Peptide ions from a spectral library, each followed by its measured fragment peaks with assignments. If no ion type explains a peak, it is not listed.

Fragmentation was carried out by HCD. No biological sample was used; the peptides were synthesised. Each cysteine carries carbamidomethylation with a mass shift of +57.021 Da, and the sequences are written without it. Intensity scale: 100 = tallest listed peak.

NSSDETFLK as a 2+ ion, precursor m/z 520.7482
129.102	2	y1-H2O
130.086	3	y1-NH3
147.113	17	y1
157.061	10	int SS-H2O
174.087	35	a2
175.071	3	int SS
184.072	4	b2-H2O
185.056	3	b2-NH3
202.082	47	b2
203.066	2	int SD
260.197	8	y2
271.103	4	b3-H2O
272.087	4	b3-NH3
289.114	3	b3
404.140	2	b4
407.265	6	y3
411.205	5	y7-H2O++
420.210	2	y7++
454.721	6	y8-H2O++
463.726	13	y8++
508.312	12	y4
511.742	66	precursor-H2O++
512.236	58	precursor-NH3++
516.157	1	b5-NH3
617.207	1	b6-NH3
637.355	14	y5
734.372	2	y6-H2O
752.382	41	y6
821.403	8	y7-H2O
839.414	100	y7
877.364	2	b8-NH3
908.435	4	y8-H2O
926.446	25	y8
Probability: 99%